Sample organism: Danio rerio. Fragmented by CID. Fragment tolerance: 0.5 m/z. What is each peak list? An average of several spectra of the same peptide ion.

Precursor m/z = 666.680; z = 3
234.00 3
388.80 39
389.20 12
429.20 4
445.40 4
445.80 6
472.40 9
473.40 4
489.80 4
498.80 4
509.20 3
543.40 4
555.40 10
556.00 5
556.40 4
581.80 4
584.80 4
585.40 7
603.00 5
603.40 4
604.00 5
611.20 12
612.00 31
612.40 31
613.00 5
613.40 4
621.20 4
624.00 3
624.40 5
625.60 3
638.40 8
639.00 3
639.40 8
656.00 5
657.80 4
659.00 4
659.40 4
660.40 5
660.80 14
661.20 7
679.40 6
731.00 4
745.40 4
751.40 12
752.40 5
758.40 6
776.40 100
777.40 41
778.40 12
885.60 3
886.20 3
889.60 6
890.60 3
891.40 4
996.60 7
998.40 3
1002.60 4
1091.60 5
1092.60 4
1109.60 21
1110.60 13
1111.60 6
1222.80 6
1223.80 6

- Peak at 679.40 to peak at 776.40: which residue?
  The gap amounts to 97.00; the matching residue is proline (P) at residue mass 97.05.

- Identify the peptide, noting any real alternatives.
  LDYFVLSSALLPGLC[Carbamidomethyl]DSK (confidence 99%)

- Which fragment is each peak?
  388.80 -> y(7) 2+, 498.80 -> b(9) 2+, 509.20 -> y(4), 555.40 -> b(10) 2+, 612.00 -> b(11) 2+, 624.40 -> y(12) 2+, 638.40 -> b(5), 660.40 -> b(12) 2+, 679.40 -> y(6), 751.40 -> b(6), 752.40 -> b(6) isotope, 758.40 -> y(7)-H2O, 776.40 -> y(7), 777.40 -> y(7) isotope, 885.60 -> y(16) 2+, 889.60 -> y(8), 890.60 -> y(8) isotope, 996.60 -> b(9), 1002.60 -> y(9), 1109.60 -> b(10), 1110.60 -> b(10) isotope, 1222.80 -> b(11), 1223.80 -> b(11) isotope

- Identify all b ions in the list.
  b5, b6, b9, b10, b11 and b12.

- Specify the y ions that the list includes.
  y4, y6, y7, y8, y9, y12 and y16.

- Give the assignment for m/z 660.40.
  The ion b(12) 2+ accounts for m/z 660.40: the first 12 residues (LDYFVLSSALLP), charge 2+.